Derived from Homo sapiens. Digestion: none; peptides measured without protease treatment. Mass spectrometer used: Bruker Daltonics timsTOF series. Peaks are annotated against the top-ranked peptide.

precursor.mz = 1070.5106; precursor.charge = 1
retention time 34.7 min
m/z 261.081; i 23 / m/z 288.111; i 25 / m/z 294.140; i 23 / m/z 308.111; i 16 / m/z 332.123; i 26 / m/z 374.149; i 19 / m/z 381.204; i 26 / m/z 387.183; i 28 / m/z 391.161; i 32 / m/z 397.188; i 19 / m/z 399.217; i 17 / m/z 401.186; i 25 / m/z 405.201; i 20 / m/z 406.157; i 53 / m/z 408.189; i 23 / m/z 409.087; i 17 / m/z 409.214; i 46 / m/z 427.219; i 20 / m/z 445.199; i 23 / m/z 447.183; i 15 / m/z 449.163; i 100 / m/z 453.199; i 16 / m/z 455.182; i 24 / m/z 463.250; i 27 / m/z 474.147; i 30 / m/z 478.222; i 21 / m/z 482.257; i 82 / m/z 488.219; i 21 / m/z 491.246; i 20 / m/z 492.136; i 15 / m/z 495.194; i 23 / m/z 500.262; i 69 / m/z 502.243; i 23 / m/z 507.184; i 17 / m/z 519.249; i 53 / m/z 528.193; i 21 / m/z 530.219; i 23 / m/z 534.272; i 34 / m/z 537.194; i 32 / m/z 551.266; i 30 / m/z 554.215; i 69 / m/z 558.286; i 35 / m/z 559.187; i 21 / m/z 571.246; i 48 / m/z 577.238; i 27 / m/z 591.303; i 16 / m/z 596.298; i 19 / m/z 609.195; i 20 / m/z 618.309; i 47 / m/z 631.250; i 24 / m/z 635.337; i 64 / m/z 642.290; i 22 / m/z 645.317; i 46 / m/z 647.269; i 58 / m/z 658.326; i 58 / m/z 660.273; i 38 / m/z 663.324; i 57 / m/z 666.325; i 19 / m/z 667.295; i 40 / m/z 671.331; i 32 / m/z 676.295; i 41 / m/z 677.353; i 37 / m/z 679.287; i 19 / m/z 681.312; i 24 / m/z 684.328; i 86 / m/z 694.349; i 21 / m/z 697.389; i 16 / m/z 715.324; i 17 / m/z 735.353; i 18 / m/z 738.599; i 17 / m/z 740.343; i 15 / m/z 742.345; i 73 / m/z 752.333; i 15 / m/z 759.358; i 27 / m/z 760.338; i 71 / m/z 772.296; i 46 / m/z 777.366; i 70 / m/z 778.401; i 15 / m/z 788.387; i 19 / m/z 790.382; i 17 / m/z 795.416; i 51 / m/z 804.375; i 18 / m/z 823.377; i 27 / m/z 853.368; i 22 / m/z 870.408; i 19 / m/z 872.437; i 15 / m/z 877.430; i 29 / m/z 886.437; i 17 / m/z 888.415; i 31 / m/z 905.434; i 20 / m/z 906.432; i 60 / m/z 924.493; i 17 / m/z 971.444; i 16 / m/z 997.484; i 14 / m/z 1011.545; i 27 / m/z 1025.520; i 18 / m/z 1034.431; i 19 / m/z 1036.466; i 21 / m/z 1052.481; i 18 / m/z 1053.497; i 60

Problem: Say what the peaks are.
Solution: y(2) +QF at 294.140 | y(3) +N at 408.189 | y(4) +Y at 571.246 | y(5) +L at 684.328 | b(3) +TEG at 288.111 | b(4) +V at 387.183 | b(5) +L at 500.262 | b(6) +Y at 663.324 | b(7) +N at 777.366 | b(8) +Q at 905.434 | y(4)-17 at 554.215 | y(5)-17 at 667.295 | y(7)-17 at 823.377 | b(5)-18 at 482.257 | b(6)-18 at 645.317 | b(7)-18 at 759.358 | b(7)-17 at 760.338 | b(8)-17 at 888.415 | a(6) at 635.337 | a(8) at 877.430 | prec-18 at 1052.481 | prec-17 at 1053.497 | int(EGVL) at 399.217 | int(LYNQ) at 519.249

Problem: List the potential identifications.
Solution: TEGVLYNQF
Assignment confidence: 98%
Other candidates: none

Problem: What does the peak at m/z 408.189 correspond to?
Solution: The ion at m/z 408.189 is y(3), corresponding to the last 3 residues (NQF), charge 1+.